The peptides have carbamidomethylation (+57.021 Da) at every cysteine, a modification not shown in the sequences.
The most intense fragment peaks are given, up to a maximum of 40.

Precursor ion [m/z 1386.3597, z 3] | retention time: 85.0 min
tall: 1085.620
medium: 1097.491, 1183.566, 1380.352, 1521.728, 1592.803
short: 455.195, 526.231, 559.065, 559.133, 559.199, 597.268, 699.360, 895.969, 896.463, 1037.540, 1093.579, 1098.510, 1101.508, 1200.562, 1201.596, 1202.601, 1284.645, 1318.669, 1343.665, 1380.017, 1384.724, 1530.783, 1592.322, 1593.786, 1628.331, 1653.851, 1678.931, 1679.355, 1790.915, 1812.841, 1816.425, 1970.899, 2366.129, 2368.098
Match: PPMEAAGFTAQVIILNHPGQISAGYAPVLDCHTAHIACK picked at isotope +1 [0.90]
Intensity explained: 45%
Protein: Elongation factor 1-alpha 1 (EEF1A1, P68104)
Taxon: Homo sapiens
Measured neutral mass: 4156.057 Da (M+1 peak)
Order not fixed by the main ion series: P1-E4, G7-A10, I13-N16, P18-I21, S22-A23, G24-A26, P27-D30, C31-T33, A34-K39
Ion assignments: {"699.360": "y6", "1097.491": "y9 +CHT", "1521.728": "y13", "1812.841": "y16 +GYA", "1970.899": "y18 +SA", "2366.129": "y22", "1183.566": "y22^2+", "1592.322": "y29^2+", "455.195": "b4", "526.231": "b5 +A", "597.268": "b6 +A", "1101.508": "b11", "1200.562": "b12 +V", "1653.851": "b16", "1790.915": "b17 +H", "895.969": "b17^2+", "1093.579": "b21^2+", "1380.017": "p-H2O^3+", "1380.352": "p-NH3^3+", "896.463": "b17^2+ isotope"}

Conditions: The sample comes from Homo sapiens. Recorded for this sample: strain: NB4; material: cells; medium: RPMI-1640; method: label-free nanoLC-MS/MS, Q Exactive, Top10 HCD. The fragments were produced by HCD.